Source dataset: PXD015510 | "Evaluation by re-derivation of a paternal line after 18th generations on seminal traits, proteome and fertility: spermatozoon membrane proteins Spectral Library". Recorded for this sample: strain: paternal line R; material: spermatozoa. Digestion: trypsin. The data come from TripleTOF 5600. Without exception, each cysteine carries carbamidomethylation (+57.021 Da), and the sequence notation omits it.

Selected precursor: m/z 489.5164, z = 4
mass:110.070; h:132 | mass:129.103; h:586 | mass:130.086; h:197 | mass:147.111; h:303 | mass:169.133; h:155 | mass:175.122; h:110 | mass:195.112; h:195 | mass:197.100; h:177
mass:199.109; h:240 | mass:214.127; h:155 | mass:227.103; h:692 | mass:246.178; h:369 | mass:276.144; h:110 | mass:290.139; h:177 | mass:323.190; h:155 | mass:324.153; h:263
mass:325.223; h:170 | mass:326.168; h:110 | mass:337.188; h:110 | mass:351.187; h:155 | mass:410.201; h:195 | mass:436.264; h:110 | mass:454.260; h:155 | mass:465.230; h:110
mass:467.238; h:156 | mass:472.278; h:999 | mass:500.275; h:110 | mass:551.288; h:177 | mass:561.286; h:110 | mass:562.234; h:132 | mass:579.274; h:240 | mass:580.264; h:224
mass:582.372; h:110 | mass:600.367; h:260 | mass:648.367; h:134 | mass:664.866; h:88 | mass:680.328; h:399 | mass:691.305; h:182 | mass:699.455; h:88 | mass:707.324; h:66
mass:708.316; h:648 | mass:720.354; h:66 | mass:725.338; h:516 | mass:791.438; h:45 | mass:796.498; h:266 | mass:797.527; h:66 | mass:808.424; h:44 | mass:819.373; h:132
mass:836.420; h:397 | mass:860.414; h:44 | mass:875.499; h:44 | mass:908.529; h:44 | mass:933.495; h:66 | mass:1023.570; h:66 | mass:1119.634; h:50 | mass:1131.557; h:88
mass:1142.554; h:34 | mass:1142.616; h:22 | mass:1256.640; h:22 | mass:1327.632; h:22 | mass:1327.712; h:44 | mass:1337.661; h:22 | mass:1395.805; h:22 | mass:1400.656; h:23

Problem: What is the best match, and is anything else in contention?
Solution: GRHNNEKPPEPVKPEVK, 0.99

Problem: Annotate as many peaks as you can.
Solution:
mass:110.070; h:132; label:Imm-H | mass:129.103; h:586; label:y1-H2O | mass:130.086; h:197; label:y1-NH3 | mass:147.111; h:303; label:y1 | mass:169.133; h:155; label:none | mass:175.122; h:110; label:none | mass:195.112; h:195; label:int PP | mass:197.100; h:177; label:b2-NH3
mass:199.109; h:240; label:none | mass:214.127; h:155; label:b2 | mass:227.103; h:692; label:int PE | mass:246.178; h:369; label:y2 | mass:276.144; h:110; label:none | mass:290.139; h:177; label:b5²⁺ | mass:323.190; h:155; label:a3 | mass:324.153; h:263; label:int PPE
mass:325.223; h:170; label:int PVK | mass:326.168; h:110; label:int EPV | mass:337.188; h:110; label:none | mass:351.187; h:155; label:b3 | mass:410.201; h:195; label:b7-NH3²⁺ | mass:436.264; h:110; label:none | mass:454.260; h:155; label:y4-H2O | mass:465.230; h:110; label:b4
mass:467.238; h:156; label:b8²⁺ | mass:472.278; h:999; label:y4 | mass:500.275; h:110; label:none | mass:551.288; h:177; label:none | mass:561.286; h:110; label:none | mass:562.234; h:132; label:none | mass:579.274; h:240; label:b5 | mass:580.264; h:224; label:none
mass:582.372; h:110; label:y5-H2O | mass:600.367; h:260; label:y5 | mass:648.367; h:134; label:int PPEPVK | mass:664.866; h:88; label:none | mass:680.328; h:399; label:none | mass:691.305; h:182; label:none | mass:699.455; h:88; label:none | mass:707.324; h:66; label:none
mass:708.316; h:648; label:b6 | mass:720.354; h:66; label:none | mass:725.338; h:516; label:none | mass:791.438; h:45; label:none | mass:796.498; h:266; label:y7 | mass:797.527; h:66; label:none | mass:808.424; h:44; label:none | mass:819.373; h:132; label:b7-NH3
mass:836.420; h:397; label:b7 | mass:860.414; h:44; label:none | mass:875.499; h:44; label:none | mass:908.529; h:44; label:none | mass:933.495; h:66; label:none | mass:1023.570; h:66; label:none | mass:1119.634; h:50; label:y10 | mass:1131.557; h:88; label:none
mass:1142.554; h:34; label:b10-NH3 | mass:1142.616; h:22; label:none | mass:1256.640; h:22; label:none | mass:1327.632; h:22; label:none | mass:1327.712; h:44; label:none | mass:1337.661; h:22; label:b12-H2O | mass:1395.805; h:22; label:none | mass:1400.656; h:23; label:none